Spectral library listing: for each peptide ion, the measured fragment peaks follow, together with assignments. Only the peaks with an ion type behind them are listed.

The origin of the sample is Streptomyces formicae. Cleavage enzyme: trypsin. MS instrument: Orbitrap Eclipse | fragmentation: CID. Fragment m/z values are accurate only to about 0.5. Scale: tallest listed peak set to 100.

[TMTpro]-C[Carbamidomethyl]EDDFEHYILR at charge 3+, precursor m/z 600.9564
288.14, int 11 [y2]
351.19, int 58 [y5^2]
401.29, int 29 [y3]
406.69, int 8 [y6-H2O^2]
415.71, int 10 [y6^2]
465.18, int 12 [b1]
489.29, int 65 [y7^2]
537.72, int 9 [y8-H2O^2]
546.74, int 100 [y8^2]
564.29, int 97 [y4]
565.32, int 25 [y4 M+1]
619.25, int 48 [b7^2]
700.74, int 33 [b8^2]
701.40, int 79 [y5]
702.33, int 17 [y5 M+1]
709.31, int 62 [b3]
710.29, int 12 [b3 M+1]
757.39, int 24 [b9^2]
813.84, int 25 [b10^2]
824.34, int 100 [b4]
825.25, int 27 [b4 M+1]
830.49, int 28 [y6]
831.48, int 10 [y6 M+1]
971.34, int 22 [b5]
977.49, int 10 [y7]
1100.45, int 52 [b6]
1101.39, int 15 [b6 M+1]
Posterior probability: 0.99

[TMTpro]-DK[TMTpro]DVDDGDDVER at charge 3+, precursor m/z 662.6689
403.25, int 42 [y3]
404.14, int 5 [y3 M+1]
420.28, int 18 [b1]
426.81, int 5 [b2^2]
484.34, int 77 [b3^2]
518.28, int 45 [y4]
519.25, int 7 [y4 M+1]
533.89, int 15 [b4^2]
591.48, int 92 [b5^2]
648.85, int 100 [b6^2]
690.39, int 69 [y6]
691.28, int 14 [y6 M+1]
735.00, int 62 [b8^2]
784.37, int 15 [y11^2]
792.39, int 81 [b9^2]
805.32, int 39 [y7]
806.28, int 13 [y7 M+1]
841.96, int 15 [b10^2]
906.45, int 41 [b11^2]
920.37, int 8 [y8]
1019.48, int 36 [y9]
1020.49, int 17 [y9 M+1]
Posterior probability: 0.99

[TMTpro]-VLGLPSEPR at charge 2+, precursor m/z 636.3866
255.13, int 4 [y2-NH3]
272.16, int 52 [y2]
376.24, int 6 [a1]
404.29, int 25 [b1]
517.33, int 13 [b2]
574.38, int 5 [b3]
585.22, int 13 [y5]
627.32, int 13 [prec-H2O^2]
659.45, int 4 [a4]
687.48, int 30 [b4]
688.40, int 3 [b4 M+1]
755.44, int 16 [y7]
868.53, int 31 [y8]
869.44, int 4 [y8 M+1]
871.51, int 4 [b6]
972.60, int 4 [a7]
982.58, int 9 [b7-H2O]
1000.60, int 100 [b7]
1001.57, int 10 [b7 M+1]
1097.63, int 2 [b8]
Posterior probability: 0.99

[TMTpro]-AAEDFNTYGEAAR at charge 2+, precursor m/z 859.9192
317.09, int 5 [y3]
348.28, int 8 [a1]
376.23, int 17 [b1]
447.16, int 7 [b2]
503.28, int 6 [y5]
576.32, int 19 [b3]
666.24, int 7 [y6]
691.42, int 71 [b4]
767.43, int 7 [y7]
838.35, int 5 [b5]
850.79, int 17 [prec-H2O^2]
881.40, int 6 [y8]
952.38, int 11 [b6]
1028.47, int 100 [y9]
1035.56, int 6 [b7-H2O]
1053.47, int 12 [b7]
1126.46, int 3 [y10-NH3]
1143.46, int 34 [y10]
1144.56, int 3 [y10 M+1]
1216.58, int 10 [b8]
1272.54, int 15 [y11]
1343.54, int 43 [y12]
1344.60, int 6 [y12 M+1]
1402.64, int 20 [b10]
1403.55, int 5 [b10 M+1]
1473.61, int 5 [b11]
1544.61, int 15 [b12]
1545.54, int 7 [b12 M+1]
Posterior probability: 0.99